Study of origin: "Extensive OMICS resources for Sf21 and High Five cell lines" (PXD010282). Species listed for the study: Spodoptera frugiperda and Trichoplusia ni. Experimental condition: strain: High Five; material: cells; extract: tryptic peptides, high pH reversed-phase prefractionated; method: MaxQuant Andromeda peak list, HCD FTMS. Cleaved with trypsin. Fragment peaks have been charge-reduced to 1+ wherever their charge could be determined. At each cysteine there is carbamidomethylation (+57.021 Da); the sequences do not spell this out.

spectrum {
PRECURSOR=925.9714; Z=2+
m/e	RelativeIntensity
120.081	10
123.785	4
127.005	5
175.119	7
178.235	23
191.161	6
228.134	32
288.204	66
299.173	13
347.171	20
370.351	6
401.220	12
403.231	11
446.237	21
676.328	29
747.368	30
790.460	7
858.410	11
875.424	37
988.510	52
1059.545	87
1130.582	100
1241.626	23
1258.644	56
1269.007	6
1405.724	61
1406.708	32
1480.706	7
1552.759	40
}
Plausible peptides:
  AGVAFFQAAIQAGTDDLR (confident)
Modified residues: none | Mass error: -2.2 ppm | Matched intensity: 85% | Backbone bonds with an ion: 13 of 17 | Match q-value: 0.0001
Fragment ions:
imm F: 120.081
y1: 175.119
b3: 228.134
y2: 288.204
b4: 299.173
int FQA: 347.171
y3: 403.231
b5: 446.237
y6: 676.328
y7: 747.368
y8: 875.424
y9: 988.510
y10: 1059.545
y11: 1130.582
y12-NH3: 1241.626
y12: 1258.644
y13: 1405.724
y14: 1552.759